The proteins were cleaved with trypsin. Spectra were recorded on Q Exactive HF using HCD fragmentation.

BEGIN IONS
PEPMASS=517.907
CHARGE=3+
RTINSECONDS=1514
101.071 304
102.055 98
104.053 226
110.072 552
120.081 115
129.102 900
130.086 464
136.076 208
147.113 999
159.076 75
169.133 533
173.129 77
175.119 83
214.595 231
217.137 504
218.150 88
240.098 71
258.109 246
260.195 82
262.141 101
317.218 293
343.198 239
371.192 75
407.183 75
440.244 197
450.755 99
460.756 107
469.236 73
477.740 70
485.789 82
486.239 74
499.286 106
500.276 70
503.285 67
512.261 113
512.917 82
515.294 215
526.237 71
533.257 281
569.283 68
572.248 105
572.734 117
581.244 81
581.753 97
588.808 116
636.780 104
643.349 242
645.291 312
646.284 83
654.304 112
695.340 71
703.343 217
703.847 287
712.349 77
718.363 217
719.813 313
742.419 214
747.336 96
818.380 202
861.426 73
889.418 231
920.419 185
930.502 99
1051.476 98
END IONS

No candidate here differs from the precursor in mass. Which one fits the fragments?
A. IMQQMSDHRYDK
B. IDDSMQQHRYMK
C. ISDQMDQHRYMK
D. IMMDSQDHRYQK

Pick A, IMQQMSDHRYDK. b and y ion matches: 8 for A, 2 for B, 2 for C and 3 for D.

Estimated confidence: 0.99
Fragment annotation: {"y(1)": 147.113, "y(1)-18": 129.102, "imm H": 110.072, "a(2)": 217.137, "y(1)-17": 130.086, "y(11)(2+)": 719.813, "y(10)-18(2+)": 645.291, "imm Q": 101.071, "imm M": 104.053, "y(5)": 718.363, "imm Y": 136.076, "y(7)": 920.419, "y(10)(2+)": 654.304, "b(10)-18(2+)": 636.780, "y(2)": 262.141, "y(8)": 1051.476, "y(9)-17(2+)": 581.753, "y(8)(2+)": 526.237}